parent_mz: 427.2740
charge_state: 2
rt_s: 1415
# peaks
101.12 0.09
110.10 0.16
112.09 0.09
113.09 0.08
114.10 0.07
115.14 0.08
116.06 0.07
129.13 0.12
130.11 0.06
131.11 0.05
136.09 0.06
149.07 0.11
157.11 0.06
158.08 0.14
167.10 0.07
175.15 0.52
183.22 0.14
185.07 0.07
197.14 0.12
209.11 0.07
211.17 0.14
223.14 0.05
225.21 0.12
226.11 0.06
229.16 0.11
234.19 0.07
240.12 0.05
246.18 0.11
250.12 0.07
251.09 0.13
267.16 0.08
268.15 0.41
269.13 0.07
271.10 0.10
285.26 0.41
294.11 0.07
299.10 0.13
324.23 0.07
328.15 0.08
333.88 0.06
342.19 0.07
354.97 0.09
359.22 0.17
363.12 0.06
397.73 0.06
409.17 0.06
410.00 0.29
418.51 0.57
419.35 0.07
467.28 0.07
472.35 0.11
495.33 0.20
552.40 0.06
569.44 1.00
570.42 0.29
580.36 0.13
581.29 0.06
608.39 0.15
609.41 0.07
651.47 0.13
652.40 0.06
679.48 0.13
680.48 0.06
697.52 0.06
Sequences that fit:
- QRPIIAR (99%)
Mods: none
Theoretical neutral mass: 852.5294 Da
Error: +4.8 ppm
Bonds covered: 5 of 6
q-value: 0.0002
Protein match: Flagellum targeting protein kharon1 (Tb10.6k15.1500, Q38A80)
Protein's organism: Trypanosoma brucei
Fragment assignments:
* 101.12 = a1
* 157.11 = y1-H2O
* 158.08 = y1-NH3
* 175.15 = y1
* 229.16 = y2-NH3
* 246.18 = y2
* 267.16 = b2-H2O
* 268.15 = b2-NH3
* 285.26 = b2 or y5 2+
* 342.19 = y3-NH3
* 359.22 = y3
* 418.51 = parent-H2O 2+
* 467.28 = a4
* 472.35 = y4
* 495.33 = b4
* 552.40 = y5-NH3
* 569.44 = y5
* 570.42 = y5 M+1
* 608.39 = b5
* 609.41 = b5 M+1
* 651.47 = a6
* 679.48 = b6
* 680.48 = b6 M+1

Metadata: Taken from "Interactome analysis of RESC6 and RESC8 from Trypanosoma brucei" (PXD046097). Sample organism: Trypanosoma brucei. Recorded for this sample: strain: procyclic form 29-13; material: mitochondrial extract; extract: streptavidin pulldown of biotinylated proteins; genotype: RESC6-TurboID, RESC14 RNAi. The sample was digested using trypsin. These are HCD spectra acquired on Orbitrap Fusion Lumos. Fragment tolerance: 0.5 m/z.